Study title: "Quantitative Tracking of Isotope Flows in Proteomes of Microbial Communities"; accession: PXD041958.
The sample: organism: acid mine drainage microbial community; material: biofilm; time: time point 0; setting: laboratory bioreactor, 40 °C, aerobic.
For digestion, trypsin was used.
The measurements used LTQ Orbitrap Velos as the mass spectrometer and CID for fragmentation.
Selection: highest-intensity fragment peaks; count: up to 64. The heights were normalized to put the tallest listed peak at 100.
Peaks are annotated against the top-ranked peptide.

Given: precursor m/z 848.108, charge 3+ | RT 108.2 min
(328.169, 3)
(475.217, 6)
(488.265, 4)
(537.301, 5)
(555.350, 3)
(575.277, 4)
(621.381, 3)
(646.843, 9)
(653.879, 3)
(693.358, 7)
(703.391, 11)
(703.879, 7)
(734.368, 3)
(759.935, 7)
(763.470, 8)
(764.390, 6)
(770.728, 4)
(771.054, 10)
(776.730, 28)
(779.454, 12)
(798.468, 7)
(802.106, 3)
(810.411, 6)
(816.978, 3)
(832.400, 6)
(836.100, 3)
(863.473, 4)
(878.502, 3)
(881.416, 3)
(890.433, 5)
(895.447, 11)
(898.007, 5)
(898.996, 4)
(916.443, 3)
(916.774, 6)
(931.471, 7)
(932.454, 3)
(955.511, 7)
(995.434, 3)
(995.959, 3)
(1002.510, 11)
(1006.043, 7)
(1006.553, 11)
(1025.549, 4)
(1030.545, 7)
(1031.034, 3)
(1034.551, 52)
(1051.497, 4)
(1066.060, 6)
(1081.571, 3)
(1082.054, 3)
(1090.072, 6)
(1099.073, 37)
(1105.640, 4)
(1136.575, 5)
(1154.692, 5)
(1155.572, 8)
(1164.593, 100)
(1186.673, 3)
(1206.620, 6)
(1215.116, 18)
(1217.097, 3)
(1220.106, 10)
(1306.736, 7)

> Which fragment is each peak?
537.30  y5
763.47  y7 +IL
878.50  y8 +D
1136.58  y10 +EE
646.84  y11(2+) +R
703.39  y12(2+) +L
759.94  y13(2+) +I
898.01  y15(2+) +YL
955.51  y16(2+) +D
1006.04  y17(2+) +T
1034.55  y18(2+) +G
1099.07  y19(2+) +E
1164.59  y20(2+) +M
776.73  y20(3+)
1215.12  y21(2+) +T
810.41  y21(3+)
475.22  b4
703.88  b12(2+)
890.43  b15(2+) +EED
1081.57  b19(2+)
1025.55  y18-H2O(2+)
1090.07  y19-H2O(2+)
1155.57  y20-H2O(2+)
1206.62  y21-NH3(2+)
328.17  b3-H2O
881.42  b15-H2O(2+)
1006.55  y17(2+) isotope

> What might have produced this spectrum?
ITMEGTDYLILREEDILGVFSK
Reliability: 99%